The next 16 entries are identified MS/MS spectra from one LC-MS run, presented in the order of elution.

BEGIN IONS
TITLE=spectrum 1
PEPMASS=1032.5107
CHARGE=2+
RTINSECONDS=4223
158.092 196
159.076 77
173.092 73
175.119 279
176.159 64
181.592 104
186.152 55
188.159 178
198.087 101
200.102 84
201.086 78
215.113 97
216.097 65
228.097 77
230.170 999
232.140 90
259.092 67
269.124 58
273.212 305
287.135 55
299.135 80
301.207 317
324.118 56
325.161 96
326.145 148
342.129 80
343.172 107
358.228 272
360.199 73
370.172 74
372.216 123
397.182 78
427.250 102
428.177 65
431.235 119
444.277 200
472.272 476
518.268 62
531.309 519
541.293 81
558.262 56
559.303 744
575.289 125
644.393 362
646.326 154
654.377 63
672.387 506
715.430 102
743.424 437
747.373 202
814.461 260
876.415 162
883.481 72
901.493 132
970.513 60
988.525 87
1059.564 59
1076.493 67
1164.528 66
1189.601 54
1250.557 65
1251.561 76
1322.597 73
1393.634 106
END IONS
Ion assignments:
- y1, 175.119
- y2, 232.140
- y3, 360.199
- y4, 431.235
- y5, 518.268
- y6, 575.289
- y7, 646.326
- y8, 747.373
- y9, 876.415
- y11, 1076.493
- y13, 1250.557
- b1, 301.207
- b2, 358.228
- b3, 472.272
- b4, 559.303
- b5, 672.387
- b6, 743.424
- b7, 814.461
- b8, 901.493
- b9, 988.525
- b10, 1059.564
- y1-NH3, 158.092
- y2-NH3, 215.113
- y3-NH3, 343.172
- y6-NH3, 558.262
- b4-H2O, 541.293
- b5-H2O, 654.377
- b8-H2O, 883.481
- b9-H2O, 970.513
- a1, 273.212
- a3, 444.277
- a4, 531.309
- a5, 644.393
- a6, 715.430
- AS internal, 159.076
- TA internal, 173.092
- AGS-H2O internal, 198.087
- AQ internal, 200.102
- AE internal, 201.086
- AGS internal, 216.097
- EE internal, 259.092
- SAQ-H2O internal, 269.124
- SAQ internal, 287.135
- whole tag, 230.170
- y13 isotope, 1251.561
ID: (tmt)-AGNSLAASSAEETAGSAQGR [secure]

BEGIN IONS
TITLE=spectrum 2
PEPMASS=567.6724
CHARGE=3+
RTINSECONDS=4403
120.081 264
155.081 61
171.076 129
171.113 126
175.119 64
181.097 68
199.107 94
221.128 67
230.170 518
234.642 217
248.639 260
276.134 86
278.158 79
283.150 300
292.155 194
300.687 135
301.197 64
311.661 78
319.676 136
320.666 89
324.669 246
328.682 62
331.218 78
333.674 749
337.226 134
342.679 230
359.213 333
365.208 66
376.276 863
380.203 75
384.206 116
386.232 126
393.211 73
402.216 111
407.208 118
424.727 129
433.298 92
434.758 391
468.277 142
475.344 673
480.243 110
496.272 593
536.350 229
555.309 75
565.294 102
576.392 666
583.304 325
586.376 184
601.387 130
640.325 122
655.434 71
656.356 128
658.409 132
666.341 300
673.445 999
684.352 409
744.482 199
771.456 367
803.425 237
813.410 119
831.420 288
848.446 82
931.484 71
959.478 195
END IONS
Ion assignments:
- y1, 376.276
- y2, 475.344
- b3²⁺, 300.687
- b4²⁺, 365.208
- y3-NH3, 586.376
- whole tag, 230.170
ID: (tmt)-RVDELQQQVK(tmt) [probable]
Apparently also in the isolation window: (tmt)-EHSTFQAPTVK(tmt)/3 at m/z 568.32, with b2 496.272, y3 576.392, b3 583.304, y4 673.445, b4 684.352, y5 744.482, b5 831.420, b6 959.478

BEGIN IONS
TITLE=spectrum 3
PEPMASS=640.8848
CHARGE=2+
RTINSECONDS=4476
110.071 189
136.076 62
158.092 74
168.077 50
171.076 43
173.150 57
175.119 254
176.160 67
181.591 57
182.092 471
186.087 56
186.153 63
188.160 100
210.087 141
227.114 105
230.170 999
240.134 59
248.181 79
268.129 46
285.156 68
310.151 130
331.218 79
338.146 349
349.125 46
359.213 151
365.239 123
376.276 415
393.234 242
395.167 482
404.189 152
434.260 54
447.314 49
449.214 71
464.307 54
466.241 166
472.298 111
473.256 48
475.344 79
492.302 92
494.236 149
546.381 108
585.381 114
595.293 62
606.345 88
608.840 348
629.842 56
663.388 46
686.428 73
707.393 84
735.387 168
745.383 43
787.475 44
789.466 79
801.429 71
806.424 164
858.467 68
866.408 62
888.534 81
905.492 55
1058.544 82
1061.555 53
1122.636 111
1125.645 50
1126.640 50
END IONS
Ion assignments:
- y1, 376.276
- y2, 475.344
- y3, 546.381
- y5, 789.466
- y6, 888.534
- b1, 393.234
- b2, 492.302
- b3, 606.345
- b4, 735.387
- b5, 806.424
- b6, 905.492
- a1, 365.239
- a2, 464.307
- a4, 707.393
- Imm-Y, 136.076
- whole tag, 230.170
ID: (tmt)-YVNEAVK(tmt) [secure]

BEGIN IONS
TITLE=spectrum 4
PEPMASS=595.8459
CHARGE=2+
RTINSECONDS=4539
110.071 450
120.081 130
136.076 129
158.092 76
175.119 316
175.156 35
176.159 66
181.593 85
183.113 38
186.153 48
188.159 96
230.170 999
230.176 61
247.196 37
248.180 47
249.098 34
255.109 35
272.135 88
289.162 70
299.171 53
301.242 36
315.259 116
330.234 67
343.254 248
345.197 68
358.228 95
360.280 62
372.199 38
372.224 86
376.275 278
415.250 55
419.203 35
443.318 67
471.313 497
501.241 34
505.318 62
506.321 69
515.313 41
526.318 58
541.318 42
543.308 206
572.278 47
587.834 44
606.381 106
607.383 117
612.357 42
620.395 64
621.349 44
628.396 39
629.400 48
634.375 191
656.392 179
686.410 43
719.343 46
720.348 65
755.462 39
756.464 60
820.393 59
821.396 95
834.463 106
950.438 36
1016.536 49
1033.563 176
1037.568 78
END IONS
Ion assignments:
- y1, 175.119
- y2, 289.162
- b1, 358.228
- b2, 415.250
- b3, 543.308
- b4, 656.392
- b5, 755.462
- y1-NH3, 158.092
- y2-NH3, 272.135
- y3-NH3, 419.203
- a1, 330.234
- a3, 515.313
- a4, 628.396
- GQL internal, 299.171
- Imm-F, 120.081
- whole tag, 230.170
ID: (tmt)-QGQLVFNR [secure]

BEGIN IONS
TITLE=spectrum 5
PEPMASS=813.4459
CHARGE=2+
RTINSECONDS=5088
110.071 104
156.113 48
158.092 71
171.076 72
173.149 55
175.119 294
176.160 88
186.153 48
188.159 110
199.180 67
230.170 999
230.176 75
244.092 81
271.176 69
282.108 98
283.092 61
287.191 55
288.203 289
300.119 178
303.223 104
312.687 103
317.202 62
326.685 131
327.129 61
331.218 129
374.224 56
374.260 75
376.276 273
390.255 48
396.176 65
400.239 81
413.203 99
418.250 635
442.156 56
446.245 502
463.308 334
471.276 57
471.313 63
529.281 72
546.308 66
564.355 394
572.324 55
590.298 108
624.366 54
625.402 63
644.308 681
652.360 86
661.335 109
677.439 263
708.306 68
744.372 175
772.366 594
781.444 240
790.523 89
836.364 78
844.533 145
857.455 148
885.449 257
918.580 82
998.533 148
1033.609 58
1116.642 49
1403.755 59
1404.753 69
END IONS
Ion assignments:
- y1, 376.276
- y2, 463.308
- y3, 564.355
- y4, 677.439
- y5, 790.523
- y6, 918.580
- y7, 1033.609
- b1, 331.218
- b2, 446.245
- b4, 708.306
- b5, 836.364
- y8-CH4SO, 1116.642
- b3-CH4SO, 529.281
- b4-CH4SO, 644.308
- b5-CH4SO, 772.366
- b6-CH4SO, 885.449
- b7-CH4SO, 998.533
- a1, 303.223
- a2, 418.250
- precursor-CH4SO²⁺, 781.444
- whole tag, 230.170
ID: (tmt)-TDM(ox)DQIITSK(tmt) [secure]

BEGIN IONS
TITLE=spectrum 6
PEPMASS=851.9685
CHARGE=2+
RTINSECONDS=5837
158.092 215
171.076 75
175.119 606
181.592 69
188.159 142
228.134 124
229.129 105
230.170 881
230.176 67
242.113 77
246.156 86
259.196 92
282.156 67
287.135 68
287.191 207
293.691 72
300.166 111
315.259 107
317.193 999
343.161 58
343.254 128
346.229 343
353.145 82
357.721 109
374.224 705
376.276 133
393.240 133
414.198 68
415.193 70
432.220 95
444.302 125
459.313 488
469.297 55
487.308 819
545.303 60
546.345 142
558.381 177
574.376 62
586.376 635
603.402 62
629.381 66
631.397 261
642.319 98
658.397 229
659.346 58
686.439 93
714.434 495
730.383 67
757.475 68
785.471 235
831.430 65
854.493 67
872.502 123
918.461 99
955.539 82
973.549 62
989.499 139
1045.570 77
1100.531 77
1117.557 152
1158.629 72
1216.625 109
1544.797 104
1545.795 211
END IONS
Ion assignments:
- y1, 175.119
- y2, 246.156
- y3, 317.193
- y4, 432.220
- y5, 545.303
- y6, 659.346
- y7, 730.383
- y8, 831.430
- y9, 918.461
- y10, 989.499
- y11, 1117.557
- y12, 1216.625
- b1, 287.191
- b2, 374.224
- b3, 487.308
- b4, 586.376
- b5, 714.434
- b6, 785.471
- b7, 872.502
- b8, 973.549
- b10, 1158.629
- y1-NH3, 158.092
- y2-NH3, 229.129
- y3-NH3, 300.166
- y4-NH3, 415.193
- y6-NH3, 642.319
- y11-NH3, 1100.531
- b3-H2O, 469.297
- b7-H2O, 854.493
- b8-H2O, 955.539
- a1, 259.196
- a2, 346.229
- a3, 459.313
- a4, 558.381
- a5, 686.439
- a6, 757.475
- VQ internal, 228.134
- QAS internal, 287.135
- NLD internal, 343.161
- ANLD internal, 414.198
- whole tag, 230.170
ID: (tmt)-GSLVQASTANLDAAR [secure]
Apparently also in the isolation window: (tmt)-ITVDPTTDGPTK(tmt)/2 at m/z 851.99, with y1 376.276, b2 444.302, y3 574.376, y4 631.397, b4 658.397, y8 1045.570

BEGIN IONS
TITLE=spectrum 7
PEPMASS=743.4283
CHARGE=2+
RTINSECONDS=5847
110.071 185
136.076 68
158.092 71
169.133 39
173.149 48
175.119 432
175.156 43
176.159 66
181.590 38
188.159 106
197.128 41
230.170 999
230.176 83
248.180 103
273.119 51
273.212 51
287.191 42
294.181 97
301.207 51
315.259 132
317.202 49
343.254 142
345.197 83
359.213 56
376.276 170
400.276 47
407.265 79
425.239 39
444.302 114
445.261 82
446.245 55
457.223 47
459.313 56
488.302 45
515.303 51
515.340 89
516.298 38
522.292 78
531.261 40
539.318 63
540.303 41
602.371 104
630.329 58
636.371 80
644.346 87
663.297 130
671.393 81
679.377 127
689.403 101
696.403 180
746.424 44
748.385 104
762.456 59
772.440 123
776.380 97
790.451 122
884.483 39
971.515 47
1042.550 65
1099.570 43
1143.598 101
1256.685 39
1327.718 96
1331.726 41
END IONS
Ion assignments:
- y1, 175.119
- y6, 696.403
- y8, 884.483
- y9, 971.515
- y10, 1042.550
- y11, 1143.598
- b1, 343.254
- b2, 444.302
- b3, 515.340
- b4, 602.371
- b5, 689.403
- b6, 790.451
- y1-NH3, 158.092
- y2-NH3, 273.119
- y6-NH3, 679.377
- b5-H2O, 671.393
- b6-H2O, 772.440
- a1, 315.259
- a6, 762.456
- PPV internal, 294.181
- PPVL internal, 407.265
- PVLD internal, 425.239
- PPVLD internal, 522.292
- whole tag, 230.170
ID: (tmt)-LTASSTPPVLDR [secure]

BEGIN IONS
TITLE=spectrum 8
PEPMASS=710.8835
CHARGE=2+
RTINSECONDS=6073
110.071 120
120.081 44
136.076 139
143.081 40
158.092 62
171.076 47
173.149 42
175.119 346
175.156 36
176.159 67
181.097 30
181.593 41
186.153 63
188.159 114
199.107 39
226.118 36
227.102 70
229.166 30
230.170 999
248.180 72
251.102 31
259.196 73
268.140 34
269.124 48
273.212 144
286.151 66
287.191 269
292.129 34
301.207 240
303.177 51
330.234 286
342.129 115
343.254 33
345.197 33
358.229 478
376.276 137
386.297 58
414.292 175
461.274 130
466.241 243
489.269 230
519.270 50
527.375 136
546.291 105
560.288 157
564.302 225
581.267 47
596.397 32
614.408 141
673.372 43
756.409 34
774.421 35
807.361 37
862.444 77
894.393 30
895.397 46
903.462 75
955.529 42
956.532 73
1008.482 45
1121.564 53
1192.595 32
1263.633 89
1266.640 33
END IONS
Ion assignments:
- y1, 175.119
- y2, 303.177
- y3, 466.241
- y4, 581.267
- y6, 807.361
- y7, 894.393
- b1, 301.207
- b2, 414.292
- b3, 527.375
- b4, 614.408
- b7, 955.529
- y1-NH3, 158.092
- y2-NH3, 286.151
- b4-H2O, 596.397
- a1, 273.212
- a2, 386.297
- PED internal, 342.129
- Imm-Y, 136.076
- whole tag, 230.170
ID: (tmt)-ALLSPEDYQR [secure]

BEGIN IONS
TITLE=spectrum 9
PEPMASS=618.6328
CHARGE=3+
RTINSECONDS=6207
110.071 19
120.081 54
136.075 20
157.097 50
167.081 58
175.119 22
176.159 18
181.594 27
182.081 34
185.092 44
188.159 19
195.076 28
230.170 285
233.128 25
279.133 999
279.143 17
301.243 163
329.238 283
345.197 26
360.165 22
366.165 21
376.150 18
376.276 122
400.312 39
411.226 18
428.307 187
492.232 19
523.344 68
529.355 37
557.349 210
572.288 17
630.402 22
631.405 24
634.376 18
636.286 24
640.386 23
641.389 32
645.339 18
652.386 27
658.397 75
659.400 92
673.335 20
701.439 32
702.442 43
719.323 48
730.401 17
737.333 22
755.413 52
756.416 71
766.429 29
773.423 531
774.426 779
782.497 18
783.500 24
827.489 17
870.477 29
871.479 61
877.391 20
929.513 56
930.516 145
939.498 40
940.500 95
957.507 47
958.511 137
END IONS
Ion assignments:
- y1, 376.276
- y2, 523.344
- y3, 652.386
- y4, 766.429
- b1, 345.197
- b2, 492.232
- b4, 636.286
- b5, 737.333
- y3-H2O, 634.376
- b4-CH4SO, 572.288
- b5-CH4SO, 673.335
- b5-H2O, 719.323
- b7-CH4SO, 877.391
- Imm-F, 120.081
- whole tag, 230.170
ID: (tmt)-DM(ox)SGTM(ox)GFNEFK(tmt) [probable]

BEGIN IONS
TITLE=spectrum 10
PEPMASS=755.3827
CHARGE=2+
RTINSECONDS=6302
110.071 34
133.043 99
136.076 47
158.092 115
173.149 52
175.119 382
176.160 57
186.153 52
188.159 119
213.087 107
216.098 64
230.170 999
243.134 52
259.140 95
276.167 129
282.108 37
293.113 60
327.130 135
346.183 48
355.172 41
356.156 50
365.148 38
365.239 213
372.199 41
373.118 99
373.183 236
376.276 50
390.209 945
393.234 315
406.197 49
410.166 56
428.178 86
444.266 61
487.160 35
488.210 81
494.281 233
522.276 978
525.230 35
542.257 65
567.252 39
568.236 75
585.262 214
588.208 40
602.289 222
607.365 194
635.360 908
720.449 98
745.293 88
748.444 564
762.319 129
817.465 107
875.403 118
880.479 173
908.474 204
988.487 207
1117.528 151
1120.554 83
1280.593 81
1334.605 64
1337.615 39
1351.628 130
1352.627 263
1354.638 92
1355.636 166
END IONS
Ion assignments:
- y1, 175.119
- y2, 276.167
- y3, 390.209
- y5, 602.289
- y6, 762.319
- y7, 875.403
- y8, 988.487
- y9, 1117.528
- b1, 393.234
- b2, 522.276
- b3, 635.360
- b4, 748.444
- b5, 908.474
- b7, 1120.554
- y1-NH3, 158.092
- y2-NH3, 259.140
- y3-H2O, 372.199
- y3-NH3, 373.183
- y4-NH3, 488.210
- y5-NH3, 585.262
- y6-NH3, 745.293
- a1, 365.239
- a2, 494.281
- a3, 607.365
- a4, 720.449
- a5, 880.479
- PD internal, 213.087
- NT internal, 216.098
- EL internal, 243.134
- PDN internal, 327.130
- C(cam)PD internal, 373.118
- PDNT internal, 428.178
- C(cam)PDN internal, 487.160
- Imm-C(cam), 133.043
- Imm-Y, 136.076
- whole tag, 230.170
ID: (tmt)-YELLC(cam)PDNTR [secure]

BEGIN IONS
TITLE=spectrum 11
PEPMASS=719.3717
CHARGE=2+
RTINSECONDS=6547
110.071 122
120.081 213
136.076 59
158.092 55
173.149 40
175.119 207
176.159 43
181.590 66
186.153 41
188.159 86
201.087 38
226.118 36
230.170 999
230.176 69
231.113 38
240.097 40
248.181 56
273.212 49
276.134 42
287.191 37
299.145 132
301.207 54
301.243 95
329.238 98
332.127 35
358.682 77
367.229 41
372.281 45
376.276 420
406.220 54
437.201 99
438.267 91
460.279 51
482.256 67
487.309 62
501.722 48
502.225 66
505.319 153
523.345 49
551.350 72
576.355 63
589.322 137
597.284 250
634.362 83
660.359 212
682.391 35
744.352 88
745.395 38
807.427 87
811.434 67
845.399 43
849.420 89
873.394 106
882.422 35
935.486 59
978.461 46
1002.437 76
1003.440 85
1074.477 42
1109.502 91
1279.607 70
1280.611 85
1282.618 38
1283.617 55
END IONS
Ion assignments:
- y1, 175.119
- y7, 849.420
- y8, 978.461
- y9, 1109.502
- b1, 329.238
- b2, 460.279
- b3, 589.322
- b4, 660.359
- b5, 807.427
- b6, 935.486
- y1-NH3, 158.092
- a1, 301.243
- MEA internal, 332.127
- Imm-F, 120.081
- whole tag, 230.170
ID: (tmt)-VMEAFQQAER [secure]
Apparently also in the isolation window: (tmt)-HDDFEEAFTAQEEK(tmt)/3 at m/z 718.69, with y1 376.276, b2 482.256, y2 505.319, b3 597.284, y3 634.362, b4 744.352, b5 873.394, b6 1002.437

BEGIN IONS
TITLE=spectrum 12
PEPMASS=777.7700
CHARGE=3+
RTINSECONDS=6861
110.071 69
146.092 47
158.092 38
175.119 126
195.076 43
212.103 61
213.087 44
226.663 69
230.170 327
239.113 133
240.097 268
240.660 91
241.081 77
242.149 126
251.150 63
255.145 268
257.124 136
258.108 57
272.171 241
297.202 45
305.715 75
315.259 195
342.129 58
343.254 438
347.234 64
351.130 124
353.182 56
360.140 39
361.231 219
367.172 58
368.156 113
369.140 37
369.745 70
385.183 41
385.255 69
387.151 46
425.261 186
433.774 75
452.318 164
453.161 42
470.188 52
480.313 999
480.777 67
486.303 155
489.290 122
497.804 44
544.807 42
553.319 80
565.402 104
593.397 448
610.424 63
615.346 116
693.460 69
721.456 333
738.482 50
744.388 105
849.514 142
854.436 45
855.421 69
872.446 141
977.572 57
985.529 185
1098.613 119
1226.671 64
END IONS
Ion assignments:
- y1, 175.119
- y2, 272.171
- y3, 385.255
- y4, 486.303
- y5, 615.346
- y6, 744.388
- y7, 872.446
- y8, 985.529
- y9, 1098.613
- y10, 1226.671
- b1, 343.254
- b2, 480.313
- b2²⁺, 240.660
- b3, 593.397
- b3²⁺, 297.202
- b4, 721.456
- b4²⁺, 361.231
- b5, 849.514
- b5²⁺, 425.261
- b6, 977.572
- b6²⁺, 489.290
- b7²⁺, 553.319
- y1-NH3, 158.092
- y2-NH3, 255.145
- y7-H2O, 854.436
- y7-NH3, 855.421
- b6-NH3²⁺, 480.777
- b7-NH3²⁺, 544.807
- a1, 315.259
- a2, 452.318
- a3, 565.402
- a4, 693.460
- QE-H2O internal, 240.097
- LQ internal, 242.149
- HL internal, 251.150
- QQ internal, 257.124
- QE internal, 258.108
- EET-H2O internal, 342.129
- EET internal, 360.140
- QEE-H2O internal, 369.140
- QQQ internal, 385.183
- QEE internal, 387.151
- Imm-H, 110.071
- whole tag, 230.170
ID: (tmt)-IHLQQQQQLLQEETLPR [secure]

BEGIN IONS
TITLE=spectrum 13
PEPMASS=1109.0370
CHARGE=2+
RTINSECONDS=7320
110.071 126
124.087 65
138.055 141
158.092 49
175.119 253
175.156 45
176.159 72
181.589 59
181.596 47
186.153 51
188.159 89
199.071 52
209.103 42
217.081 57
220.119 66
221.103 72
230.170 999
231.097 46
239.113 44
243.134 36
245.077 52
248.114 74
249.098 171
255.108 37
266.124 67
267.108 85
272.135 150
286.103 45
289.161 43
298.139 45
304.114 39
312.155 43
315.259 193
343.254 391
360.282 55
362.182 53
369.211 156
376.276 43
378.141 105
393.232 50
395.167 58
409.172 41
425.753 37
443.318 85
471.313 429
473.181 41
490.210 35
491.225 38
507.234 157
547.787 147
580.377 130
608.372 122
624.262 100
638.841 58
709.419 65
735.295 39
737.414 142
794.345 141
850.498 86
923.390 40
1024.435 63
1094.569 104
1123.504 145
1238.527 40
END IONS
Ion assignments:
- y1, 175.119
- y2, 289.161
- y4, 507.234
- y7, 794.345
- y8, 923.390
- y9, 1024.435
- y10, 1123.504
- y11, 1238.527
- b1, 343.254
- b2, 471.313
- b3, 608.372
- b4, 737.414
- b5, 850.498
- b7, 1094.569
- y1-NH3, 158.092
- y2-NH3, 272.135
- y4-NH3, 490.210
- b9-H2O²⁺, 638.841
- a1, 315.259
- a2, 443.318
- a3, 580.377
- a4, 709.419
- SE-H2O internal, 199.071
- SE internal, 217.081
- TE internal, 231.097
- HE-CO internal, 239.113
- EL internal, 243.134
- ED internal, 245.077
- HE-H2O internal, 249.098
- QH internal, 266.124
- HE internal, 267.108
- SES-H2O internal, 286.103
- SES internal, 304.114
- QHE internal, 395.167
- Imm-H, 110.071
- whole tag, 230.170
ID: (tmt)-LQHELEDVTEASESMNR [secure]

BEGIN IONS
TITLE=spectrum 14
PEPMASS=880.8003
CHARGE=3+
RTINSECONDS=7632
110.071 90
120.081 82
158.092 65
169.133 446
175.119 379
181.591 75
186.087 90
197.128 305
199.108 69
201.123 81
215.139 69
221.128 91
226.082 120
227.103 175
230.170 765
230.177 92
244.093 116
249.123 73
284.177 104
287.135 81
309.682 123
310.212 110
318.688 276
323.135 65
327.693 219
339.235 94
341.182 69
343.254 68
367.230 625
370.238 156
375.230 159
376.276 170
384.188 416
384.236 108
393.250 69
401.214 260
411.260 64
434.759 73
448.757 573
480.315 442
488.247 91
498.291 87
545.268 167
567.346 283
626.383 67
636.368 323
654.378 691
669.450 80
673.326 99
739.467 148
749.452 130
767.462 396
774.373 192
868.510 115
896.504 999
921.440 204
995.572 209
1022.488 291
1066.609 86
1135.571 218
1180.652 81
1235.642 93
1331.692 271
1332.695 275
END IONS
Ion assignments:
- y1, 175.119
- y3, 401.214
- y4, 488.247
- y5, 545.268
- y6, 673.326
- y7, 774.373
- y8, 921.440
- y9, 1022.488
- y10, 1135.571
- y12, 1331.692
- b1, 367.230
- b2, 480.315
- b3, 567.346
- b3²⁺, 284.177
- b4, 654.378
- b4²⁺, 327.693
- b5, 767.462
- b5²⁺, 384.236
- b6, 896.504
- b6²⁺, 448.757
- b7, 995.572
- b7²⁺, 498.291
- b8, 1066.609
- b9, 1180.652
- y1-NH3, 158.092
- y2-NH3, 287.135
- y3-NH3, 384.188
- b4-H2O, 636.368
- b4-H2O²⁺, 318.688
- b5-H2O, 749.452
- b5-H2O²⁺, 375.230
- a1, 339.235
- a4, 626.383
- a5, 739.467
- a6, 868.510
- PV-CO internal, 169.133
- AN internal, 186.087
- PV internal, 197.128
- EP-CO internal, 199.108
- IS internal, 201.123
- LT internal, 215.139
- TF-CO internal, 221.128
- NE-H2O internal, 226.082
- EP internal, 227.103
- NE internal, 244.093
- TF internal, 249.123
- PVL internal, 310.212
- PVLT internal, 411.260
- Imm-H, 110.071
- Imm-F, 120.081
- whole tag, 230.170
- y12 isotope, 1332.695
ID: (tmt)-HISSLEVANEPVLTFTQGSPER [secure]

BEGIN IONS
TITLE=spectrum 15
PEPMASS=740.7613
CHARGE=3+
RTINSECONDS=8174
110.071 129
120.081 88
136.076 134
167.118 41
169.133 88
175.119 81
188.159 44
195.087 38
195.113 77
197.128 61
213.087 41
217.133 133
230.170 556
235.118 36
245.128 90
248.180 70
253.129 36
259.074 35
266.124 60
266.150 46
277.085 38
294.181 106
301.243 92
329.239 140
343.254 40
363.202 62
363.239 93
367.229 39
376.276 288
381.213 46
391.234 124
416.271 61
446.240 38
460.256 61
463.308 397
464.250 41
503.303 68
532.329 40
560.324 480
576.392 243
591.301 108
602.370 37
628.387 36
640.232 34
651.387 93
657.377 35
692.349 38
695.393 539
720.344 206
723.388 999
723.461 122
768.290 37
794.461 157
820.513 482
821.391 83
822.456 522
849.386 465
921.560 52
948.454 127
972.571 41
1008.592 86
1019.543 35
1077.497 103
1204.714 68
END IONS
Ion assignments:
- y1, 376.276
- y2, 463.308
- y3, 576.392
- y4, 723.461
- y5, 820.513
- y6, 921.560
- y7, 1008.592
- y9, 1204.714
- y10²⁺, 651.387
- b1, 329.239
- b2, 416.271
- b3, 503.303
- b4, 560.324
- b5, 723.388
- b6, 822.456
- a1, 301.243
- a4, 532.329
- a5, 695.393
- a6, 794.461
- PP-CO internal, 167.118
- VP-CO internal, 169.133
- PP internal, 195.113
- VP internal, 197.128
- PF-CO internal, 217.133
- PF internal, 245.128
- VPP internal, 294.181
- PPVS internal, 381.213
- VPPP internal, 391.234
- Imm-F, 120.081
- Imm-Y, 136.076
- whole tag, 230.170
ID: (tmt)-VSSGYVPPPVSTPFISK(tmt) [secure]

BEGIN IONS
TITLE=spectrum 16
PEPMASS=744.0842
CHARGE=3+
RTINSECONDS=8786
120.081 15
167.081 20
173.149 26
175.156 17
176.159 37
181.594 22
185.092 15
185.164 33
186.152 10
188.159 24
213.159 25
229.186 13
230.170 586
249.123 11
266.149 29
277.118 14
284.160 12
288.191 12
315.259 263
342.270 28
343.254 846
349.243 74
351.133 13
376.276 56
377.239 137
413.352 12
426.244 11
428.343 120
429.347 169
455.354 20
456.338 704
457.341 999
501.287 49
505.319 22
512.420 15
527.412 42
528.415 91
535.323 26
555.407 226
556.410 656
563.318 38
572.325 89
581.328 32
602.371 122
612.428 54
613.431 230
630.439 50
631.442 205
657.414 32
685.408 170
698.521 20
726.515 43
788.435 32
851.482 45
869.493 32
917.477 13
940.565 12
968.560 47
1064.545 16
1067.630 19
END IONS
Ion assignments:
- y1, 376.276
- y2, 505.319
- y3, 602.371
- y5, 788.435
- y6, 917.477
- y7, 1064.545
- b3, 501.287
- b4, 572.325
- b5, 685.408
- b7, 869.493
- b8, 968.560
- b9, 1067.630
- b7-H2O, 851.482
- a5, 657.414
- a8, 940.565
- Imm-F, 120.081
- whole tag, 230.170
ID: (tmt)-VGDAIPSVVVFEGEPEK(tmt) [probable]

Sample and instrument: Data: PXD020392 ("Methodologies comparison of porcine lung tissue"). Taxonomy: Sus scrofa domesticus. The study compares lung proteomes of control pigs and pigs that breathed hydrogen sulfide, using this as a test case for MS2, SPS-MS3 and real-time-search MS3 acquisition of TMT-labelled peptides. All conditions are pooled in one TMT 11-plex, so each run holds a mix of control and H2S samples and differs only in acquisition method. Conditions of this sample: material: lung tissue; tmt mix: control and hydrogen sulfide inhalation lung samples; fraction: fraction 4. The proteins had been digested by trypsin. The instrument in this experiment was Orbitrap Fusion Lumos; ions were fragmented by HCD.